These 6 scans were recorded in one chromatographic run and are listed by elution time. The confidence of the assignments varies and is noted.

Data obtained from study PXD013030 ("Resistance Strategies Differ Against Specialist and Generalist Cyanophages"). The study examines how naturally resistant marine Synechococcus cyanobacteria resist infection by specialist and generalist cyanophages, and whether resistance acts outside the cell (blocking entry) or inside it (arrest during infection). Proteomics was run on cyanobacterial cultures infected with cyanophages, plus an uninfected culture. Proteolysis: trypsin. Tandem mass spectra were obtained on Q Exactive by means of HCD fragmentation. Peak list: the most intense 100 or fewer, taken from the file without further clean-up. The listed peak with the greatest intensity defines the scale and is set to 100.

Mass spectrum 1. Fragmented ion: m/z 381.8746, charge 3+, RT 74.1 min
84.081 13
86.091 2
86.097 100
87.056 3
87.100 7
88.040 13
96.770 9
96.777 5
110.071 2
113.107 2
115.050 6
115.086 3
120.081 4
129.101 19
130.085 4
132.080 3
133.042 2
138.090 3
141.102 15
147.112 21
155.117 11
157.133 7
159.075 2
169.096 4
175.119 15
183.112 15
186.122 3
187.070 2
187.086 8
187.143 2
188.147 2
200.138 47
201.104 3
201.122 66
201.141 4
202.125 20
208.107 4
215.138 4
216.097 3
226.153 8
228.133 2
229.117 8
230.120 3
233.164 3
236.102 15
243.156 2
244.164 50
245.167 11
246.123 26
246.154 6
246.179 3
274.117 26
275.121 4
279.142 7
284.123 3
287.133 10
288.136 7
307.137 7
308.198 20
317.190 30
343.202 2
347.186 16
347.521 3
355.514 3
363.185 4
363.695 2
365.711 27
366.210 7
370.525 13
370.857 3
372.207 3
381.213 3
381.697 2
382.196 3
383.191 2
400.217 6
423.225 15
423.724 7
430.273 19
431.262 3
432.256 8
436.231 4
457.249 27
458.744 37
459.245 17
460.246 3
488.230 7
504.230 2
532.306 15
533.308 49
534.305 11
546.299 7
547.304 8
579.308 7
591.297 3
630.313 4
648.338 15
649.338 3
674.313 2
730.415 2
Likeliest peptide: NIADDK(cam)IAAR 0.75 / something unlisted 0.25
Neutral mass: 1142.602 Da
Fragment assignments: 86.097 [imm L/I] | 87.056 [a1] | 87.100 [imm L/I isotope] | 88.040 [imm D] | 175.119 [y1] | 200.138 [a2] | 201.141 [a2 isotope] | 228.133 [b2] | 246.154 [y2] | 308.198 [y5^2] | 317.190 [y3] | 365.711 [y6^2] | 366.210 [y6^2 isotope] | 423.225 [y7^2] | 423.724 [y7^2 isotope] | 430.273 [y4] | 458.744 [y8^2] | 459.245 [y8^2 isotope] | 730.415 [y6]

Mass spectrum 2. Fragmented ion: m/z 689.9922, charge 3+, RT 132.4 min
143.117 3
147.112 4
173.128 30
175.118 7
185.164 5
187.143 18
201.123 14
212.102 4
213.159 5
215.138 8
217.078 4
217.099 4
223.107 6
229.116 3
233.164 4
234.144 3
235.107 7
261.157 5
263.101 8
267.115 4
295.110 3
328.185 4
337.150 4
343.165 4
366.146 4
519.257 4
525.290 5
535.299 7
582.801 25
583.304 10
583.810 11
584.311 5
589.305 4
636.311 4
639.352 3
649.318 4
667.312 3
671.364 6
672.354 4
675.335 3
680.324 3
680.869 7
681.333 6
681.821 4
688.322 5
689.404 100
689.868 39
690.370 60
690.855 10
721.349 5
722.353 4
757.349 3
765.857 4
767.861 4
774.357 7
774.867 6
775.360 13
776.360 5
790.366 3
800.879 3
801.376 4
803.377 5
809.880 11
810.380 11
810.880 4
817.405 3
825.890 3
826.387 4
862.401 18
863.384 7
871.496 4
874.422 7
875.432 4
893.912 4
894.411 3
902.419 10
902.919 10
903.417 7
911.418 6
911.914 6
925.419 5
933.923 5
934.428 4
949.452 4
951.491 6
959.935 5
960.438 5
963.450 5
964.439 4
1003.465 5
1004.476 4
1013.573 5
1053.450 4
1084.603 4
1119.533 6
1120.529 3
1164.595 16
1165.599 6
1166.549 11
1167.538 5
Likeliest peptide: FDGQASVFNHTPESPNYR with an M+2 precursor 0.90
Calculated monoisotopic mass: 2064.9290 Da | Matched intensity: 17% | Neutral mass: 2066.955 Da (M+2 peak)
Fragment assignments: 175.118 [y1] | 235.107 [a2] | 263.101 [b2] | 636.311 [y5] | 774.357 [y13^2] | 800.879 [y14-H2O^2] | 801.376 [y14-H2O^2 isotope] | 809.880 [y14^2] | 810.380 [y14^2 isotope] | 810.880 [y14^2 2nd isotope] | 862.401 [y7] | 893.912 [y16-NH3^2] | 894.411 [y16-NH3^2 isotope] | 902.419 [y16^2] | 902.919 [y16^2 isotope] | 903.417 [y16^2 2nd isotope] | 959.935 [y17^2] | 960.438 [y17^2 isotope] | 963.450 [y8]

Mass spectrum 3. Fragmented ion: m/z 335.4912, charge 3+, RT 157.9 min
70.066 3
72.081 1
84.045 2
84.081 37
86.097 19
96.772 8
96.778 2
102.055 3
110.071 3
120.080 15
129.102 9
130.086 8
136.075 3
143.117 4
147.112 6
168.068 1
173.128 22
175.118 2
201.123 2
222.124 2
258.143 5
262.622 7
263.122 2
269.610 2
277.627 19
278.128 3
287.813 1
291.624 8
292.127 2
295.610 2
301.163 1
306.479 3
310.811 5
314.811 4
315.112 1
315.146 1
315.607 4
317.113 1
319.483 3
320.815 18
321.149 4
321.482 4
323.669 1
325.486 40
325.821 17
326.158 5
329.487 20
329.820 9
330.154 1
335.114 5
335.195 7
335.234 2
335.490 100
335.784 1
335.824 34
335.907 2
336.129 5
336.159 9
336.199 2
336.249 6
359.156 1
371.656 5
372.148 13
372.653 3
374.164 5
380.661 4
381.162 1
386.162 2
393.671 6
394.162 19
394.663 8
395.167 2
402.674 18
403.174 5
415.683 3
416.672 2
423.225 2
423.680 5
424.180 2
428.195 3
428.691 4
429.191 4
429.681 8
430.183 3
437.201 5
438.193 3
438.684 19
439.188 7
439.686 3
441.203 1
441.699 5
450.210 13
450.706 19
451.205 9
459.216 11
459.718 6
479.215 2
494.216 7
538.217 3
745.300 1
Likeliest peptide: SLITEFEK plus a calcium ion in place of two protons (+37.947 Da), site not determined 0.90
Neutral mass: 1003.452 Da
Fragment assignments: 84.045 [imm E-H2O] | 84.081 [imm K-NH3] | 86.097 [imm L/I] | 102.055 [imm E] | 120.080 [imm F] | 129.102 [y1-H2O] | 130.086 [y1-NH3] | 147.112 [y1] | 173.128 [a2] | 201.123 [b2] | 258.143 [y2-H2O] | 295.610 [y4^2] | 306.479 [y7^3] | 329.487 [parent-H2O^3] | 329.820 [parent-H2O^3 isotope] | 330.154 [parent-H2O^3 2nd isotope] | 335.490 [parent^3] | 335.824 [parent^3 isotope] | 336.159 [parent^3 2nd isotope] | 393.671 [y6-H2O^2] | 394.162 [y6-NH3^2] | 394.663 [y6-NH3^2 isotope] | 395.167 [y6-NH3^2 2nd isotope] | 402.674 [y6^2] | 403.174 [y6^2 isotope] | 423.225 [y3] | 450.210 [y7-H2O^2] | 450.706 [y7-NH3^2] | 451.205 [y7-NH3^2 isotope] | 459.216 [y7^2] | 459.718 [y7^2 isotope]

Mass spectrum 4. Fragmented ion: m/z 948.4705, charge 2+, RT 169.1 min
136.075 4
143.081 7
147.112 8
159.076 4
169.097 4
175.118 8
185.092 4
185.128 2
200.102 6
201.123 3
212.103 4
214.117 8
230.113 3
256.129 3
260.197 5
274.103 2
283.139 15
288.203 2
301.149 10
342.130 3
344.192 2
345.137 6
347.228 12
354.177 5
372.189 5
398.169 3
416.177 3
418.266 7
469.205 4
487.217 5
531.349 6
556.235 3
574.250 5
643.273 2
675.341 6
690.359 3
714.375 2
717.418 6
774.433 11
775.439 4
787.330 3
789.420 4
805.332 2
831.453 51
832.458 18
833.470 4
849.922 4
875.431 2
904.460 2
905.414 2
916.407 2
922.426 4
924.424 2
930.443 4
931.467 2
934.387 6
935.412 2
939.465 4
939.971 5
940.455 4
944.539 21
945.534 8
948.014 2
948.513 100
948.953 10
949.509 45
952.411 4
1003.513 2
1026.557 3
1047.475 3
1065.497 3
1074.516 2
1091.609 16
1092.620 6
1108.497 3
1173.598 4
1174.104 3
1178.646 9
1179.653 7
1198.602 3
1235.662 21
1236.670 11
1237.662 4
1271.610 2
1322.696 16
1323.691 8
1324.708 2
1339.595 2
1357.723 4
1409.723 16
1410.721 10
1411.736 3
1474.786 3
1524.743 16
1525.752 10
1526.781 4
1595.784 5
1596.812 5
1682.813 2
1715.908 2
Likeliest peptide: AAASADSSGSFIGGGELASLK 0.75 / something unlisted 0.25
Neutral mass: 1894.926 Da
Fragment assignments: 143.081 [b2] | 147.112 [y1] | 159.076 [int. AS] | 185.128 [int. LA] | 201.123 [int. SL] | 212.103 [int. AAS-H2O] | 214.117 [b3] | 230.113 [int. AAS] | 260.197 [y2] | 274.103 [int. SAD] | 283.139 [b4-H2O] | 301.149 [b4] | 344.192 [a5] | 347.228 [y3] | 354.177 [b5-H2O] | 372.189 [b5] | 418.266 [y4] | 469.205 [b6-H2O] | 487.217 [b6] | 531.349 [y5] | 556.235 [b7-H2O] | 574.250 [b7] | 643.273 [b8-H2O] | 717.418 [y7] | 774.433 [y8] | 775.439 [y8 isotope] | 787.330 [b10-H2O] | 805.332 [b10] | 831.453 [y9] | 832.458 [y9 isotope] | 934.387 [b11-H2O] | 939.465 [parent-H2O^2] | 939.971 [parent-H2O^2 isotope] | 944.539 [y10] | 945.534 [y10 isotope] | 952.411 [b11] | 1047.475 [b12-H2O] | 1065.497 [b12] | 1091.609 [y11] | 1092.620 [y11 isotope] | 1178.646 [y12] | 1179.653 [y12 isotope] | 1235.662 [y13] | 1236.670 [y13 isotope] | 1322.696 [y14] | 1323.691 [y14 isotope] | 1409.723 [y15] | 1410.721 [y15 isotope] | 1411.736 [y15 2nd isotope] | 1524.743 [y16] | 1525.752 [y16 isotope] | 1595.784 [y17] | 1682.813 [y18]

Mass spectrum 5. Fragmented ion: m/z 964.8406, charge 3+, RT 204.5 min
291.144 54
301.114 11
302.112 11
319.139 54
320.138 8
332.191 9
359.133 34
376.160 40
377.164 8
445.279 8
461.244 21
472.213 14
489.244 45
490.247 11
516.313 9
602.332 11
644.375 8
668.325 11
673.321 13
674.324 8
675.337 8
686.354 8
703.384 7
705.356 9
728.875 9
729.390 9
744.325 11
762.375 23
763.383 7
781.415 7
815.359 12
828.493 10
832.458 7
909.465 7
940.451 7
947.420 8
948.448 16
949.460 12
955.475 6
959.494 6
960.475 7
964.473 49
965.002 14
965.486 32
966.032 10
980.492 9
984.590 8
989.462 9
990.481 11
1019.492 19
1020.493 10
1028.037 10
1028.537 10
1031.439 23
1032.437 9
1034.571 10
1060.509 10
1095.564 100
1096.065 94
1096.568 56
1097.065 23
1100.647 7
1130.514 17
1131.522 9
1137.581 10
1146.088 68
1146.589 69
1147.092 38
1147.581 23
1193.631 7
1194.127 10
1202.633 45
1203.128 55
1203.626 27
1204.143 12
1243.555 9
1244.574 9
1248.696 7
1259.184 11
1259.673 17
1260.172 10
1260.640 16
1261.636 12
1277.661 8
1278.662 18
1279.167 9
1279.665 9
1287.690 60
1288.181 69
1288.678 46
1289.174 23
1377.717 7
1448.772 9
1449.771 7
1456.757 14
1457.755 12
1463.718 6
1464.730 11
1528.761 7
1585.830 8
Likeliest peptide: none found
Neutral mass: 2891.500 Da

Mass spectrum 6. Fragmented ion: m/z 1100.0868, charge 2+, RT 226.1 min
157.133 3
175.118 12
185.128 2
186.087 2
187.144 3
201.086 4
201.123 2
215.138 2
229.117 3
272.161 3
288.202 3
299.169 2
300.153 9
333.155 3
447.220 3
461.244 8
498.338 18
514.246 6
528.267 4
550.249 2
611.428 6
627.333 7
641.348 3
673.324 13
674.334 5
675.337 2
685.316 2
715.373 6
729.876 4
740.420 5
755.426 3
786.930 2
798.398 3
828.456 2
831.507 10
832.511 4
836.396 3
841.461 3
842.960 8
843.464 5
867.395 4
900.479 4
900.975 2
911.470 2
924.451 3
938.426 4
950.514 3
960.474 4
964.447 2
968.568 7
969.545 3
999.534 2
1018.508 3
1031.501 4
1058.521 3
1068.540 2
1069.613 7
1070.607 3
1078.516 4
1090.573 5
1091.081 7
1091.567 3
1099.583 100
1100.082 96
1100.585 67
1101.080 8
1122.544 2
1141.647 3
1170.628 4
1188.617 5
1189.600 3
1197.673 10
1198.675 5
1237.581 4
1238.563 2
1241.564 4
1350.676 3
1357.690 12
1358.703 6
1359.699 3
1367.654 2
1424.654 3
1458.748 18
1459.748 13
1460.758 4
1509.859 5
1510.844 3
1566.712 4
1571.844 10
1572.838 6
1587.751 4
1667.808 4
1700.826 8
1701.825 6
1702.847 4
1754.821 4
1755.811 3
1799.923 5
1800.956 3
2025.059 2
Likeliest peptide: AEVVDLLTC(cam)GATHGYLPLLR with an M+1 precursor 0.99
Calculated monoisotopic mass: 2197.1565 Da | Matched intensity: 76% | Neutral mass: 2198.159 Da (M+1 peak)
Fragment assignments: 175.118 [y1] | 187.144 [int. LT-CO] | 201.086 [b2] | 201.123 [int. EV-CO] | 215.138 [int. LT] | 229.117 [int. EV] | 272.161 [a3] | 288.202 [y2] | 300.153 [b3] | 498.338 [y4] | 514.246 [b5] | 611.428 [y5] | 627.333 [b6] | 729.876 [y13^2] | 740.420 [b7] | 831.507 [y7] | 832.511 [y7 isotope] | 841.461 [b8] | 842.960 [y15^2] | 843.464 [y15^2 isotope] | 900.479 [y16^2] | 900.975 [y16^2 isotope] | 968.568 [y8] | 999.534 [y18^2] | 1058.521 [b10] | 1069.613 [y9] | 1070.607 [y9 isotope] | 1090.573 [parent-H2O^2] | 1091.081 [parent-NH3^2] | 1099.583 [parent^2] | 1100.082 [parent^2 isotope] | 1100.585 [parent^2 2nd isotope] | 1101.080 [parent^2 3rd isotope] | 1197.673 [y11] | 1198.675 [y11 isotope] | 1357.690 [y12] | 1358.703 [y12 isotope] | 1359.699 [y12 2nd isotope] | 1367.654 [b13] | 1424.654 [b14] | 1458.748 [y13] | 1459.748 [y13 isotope] | 1460.758 [y13 2nd isotope] | 1571.844 [y14] | 1572.838 [y14 isotope] | 1587.751 [b15] | 1700.826 [b16] | 1701.825 [b16 isotope] | 1799.923 [y16]